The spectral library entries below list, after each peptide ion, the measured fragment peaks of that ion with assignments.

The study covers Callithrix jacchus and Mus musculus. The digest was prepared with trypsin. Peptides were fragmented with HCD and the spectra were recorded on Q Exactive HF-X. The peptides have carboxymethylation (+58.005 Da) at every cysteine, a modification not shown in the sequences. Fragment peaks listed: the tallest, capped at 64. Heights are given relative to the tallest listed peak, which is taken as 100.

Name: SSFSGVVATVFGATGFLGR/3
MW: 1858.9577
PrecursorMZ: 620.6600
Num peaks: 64
129.0653 9 internal GA
129.1021 17
130.0865 9
136.0749 32
143.1180 8
147.0763 19 a2
155.0811 9 internal AT-H2O
158.0916 10 y1-NH3
159.0917 8
173.0924 9 internal AT
173.1284 15 internal TV-CO
175.0711 24 b2
175.1186 22 y1
185.1277 7
199.1812 12
201.1230 15 internal TV
205.0969 18 internal FG
207.1121 8 internal SF-CO
211.1447 8
212.1026 16 internal GAT-H2O
212.6557 12
212.6798 42
217.1342 10
219.1499 8
229.1191 10
229.1536 15
230.1128 7 internal GAT
232.1397 13 y2
235.1066 13 internal SF
244.1286 7 internal SGV
247.1082 7
254.1493 19
259.0709 7
304.1293 15 b3-H2O
304.1704 12
304.2129 27
306.1427 8 internal TGF
345.2208 12 y3
353.2200 10
390.1701 10
414.2359 7
430.1687 7
448.1776 9 b5-H2O
490.2633 8
492.2908 20 y4
547.2462 11 b6-H2O
549.3132 67 y5
565.2595 15 b6
576.2839 7
646.3184 13 b7-H2O
650.3626 46 y6
664.3201 13
721.3958 20 y7
760.4108 14 y8-H2O
778.2717 8
778.4200 100 y8
785.4707 9
800.3912 8
802.3827 18
818.3973 11 b9-H2O
856.5454 7
907.4764 11 y9-H2O
925.4886 81 y9
927.4796 8
Confidence: 99%

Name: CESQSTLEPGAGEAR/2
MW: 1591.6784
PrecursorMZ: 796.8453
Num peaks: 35
110.0713 7
122.0812 28
122.8560 5
129.1026 11
136.0761 5
144.0628 9
148.9646 5
159.0995 5
175.1187 14 y1
206.8357 6
212.5225 6
214.0070 7
214.0298 13
214.0531 10
216.0986 10 internal SQ
217.0687 6
246.0910 8
246.1553 12 y2
263.0710 19 a2
291.0634 30 b2
304.1986 18
360.0891 6 b3-H2O
377.1279 9
378.0939 7 b3
387.1888 6
395.1246 6
430.5290 5
470.2496 7
485.7434 6
488.1471 8 b4-H2O
657.3294 100 y7
786.3704 38 y8
899.4531 23 y9
1000.4988 18 y10
1087.5448 28 y11
Confidence: 99%

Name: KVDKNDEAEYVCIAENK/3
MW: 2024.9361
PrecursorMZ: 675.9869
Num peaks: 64
147.1128 19 y1
173.0925 13
175.1190 15
177.1017 40
183.1488 10
185.1282 10
187.1429 8
201.0866 21
205.0970 23
213.1535 26
213.1767 9
215.1391 8
222.1235 9
226.1182 27
228.1339 9
234.1450 21
235.1447 22
244.0933 8
244.1287 14 y2-NH3
247.1089 21
261.0893 7
261.1549 34 y2
275.1042 11
293.1136 7
304.1652 10
304.2076 23
314.1477 19
331.1737 8
343.1978 11 b3
359.1691 14 y6-H2O++
372.1873 14 y3-H2O
376.1966 25
390.2006 17 y3
416.1898 13
428.2074 7
461.2332 49 y4
462.2426 9
505.2972 31
515.2526 11 b9++
516.2847 8
574.3198 25 y5
582.7735 11
633.3544 11
657.3141 8
700.3552 8 b6
704.3932 27
735.3334 94 y6
819.4177 56
829.3910 11 b7
834.4026 41 y7
900.4384 12 b8
918.4821 24
957.4894 9
961.4360 10
975.5060 100
997.4680 30 y8
998.4576 12
1029.4856 27 b9
1030.4752 7
1108.5452 10
1126.4894 13 y9
1129.5669 11
1192.5276 16 b10
1197.5367 8 y10
Confidence: 99%

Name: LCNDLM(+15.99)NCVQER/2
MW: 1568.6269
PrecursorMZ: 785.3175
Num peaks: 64
110.0712 28
120.0812 20
126.0552 23
129.1022 99
134.0276 25
136.0762 25
138.0555 22
141.1022 12
147.1131 23
159.0770 13
159.0924 20
175.1192 79 y1
183.1497 13
185.0924 13
198.0876 15
204.0868 21
216.0998 13
226.1196 22
230.0781 22
230.1507 13
246.1563 30
247.1108 100 a2
256.0932 23
270.1095 16
272.1713 14
274.1032 25
275.1058 61 b2
276.0665 16
288.1194 24
304.1628 41 y2
304.1963 35
343.1627 23 internal NDL
373.0815 12
391.0910 36 internal CND
398.1685 15
416.1786 20
432.2198 60 y3
459.1535 13
485.3071 15
487.1494 14 b4-NH3
494.2268 22
504.1736 37 b4
531.2900 39 y4
692.3000 41 y5
806.3445 95 y6
850.3678 16
889.3768 47 y7-CH4SO
899.5182 23
953.3776 66 y7
955.4492 16
962.4948 13
1002.4583 23
1013.4683 16
1026.4821 16
1066.4673 30 y8
1067.4570 32
1068.4574 38
1069.4749 12
1098.5857 15
1117.4850 13
1182.5035 16
1225.5687 13
1231.5244 20
1295.5309 20 y10
Confidence: 99%

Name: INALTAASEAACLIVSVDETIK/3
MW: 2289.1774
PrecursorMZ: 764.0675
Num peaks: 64
159.0918 8
173.1284 6
175.0868 6
175.1183 12
183.1128 7
185.1649 7 internal IV-CO
187.1070 15 internal VS
187.1438 9 internal LT-CO
197.1279 10 internal LT-H2O
199.0707 10 internal SE-H2O
199.1803 12 internal LI-CO
200.1389 6 a2
201.1229 11
213.1594 8 internal IV
215.1388 15 internal LT
217.0816 7 internal SE
227.1746 11 internal LI
228.1336 33 b2
229.1180 7
243.1334 8
247.1104 8 internal CL-CO
254.1491 8
260.1951 10 y2
275.1042 6 internal CL
299.1704 37 b3
304.1841 12
328.1133 7
341.1441 6
346.1290 6
361.2446 12 y3
382.2082 7
472.2709 7 y4-H2O
490.2854 16 y4
507.2620 6
514.2117 9
542.2892 6
584.3375 7 b6
605.3143 20 y5
627.2978 6
638.3541 6 b7-NH3
655.3749 9 b7
704.3848 29 y6
705.3763 7
724.3894 6 b8-H2O
773.4081 7 y7-H2O
791.4120 87 y7
813.4305 6
853.4335 7 b9-H2O
871.4610 10 b9
890.4801 100 y8
942.4896 9 b10
943.4640 6
996.4955 6
1003.5663 42 y9
1011.4482 9
1013.5240 12 b11
1082.5344 8
1116.6494 12 y10
1117.6372 7
1154.7446 11
1156.5128 8 b12-H2O
1174.5350 12 b12
1277.6509 10 y11
1348.6897 6 y12
Confidence: 99%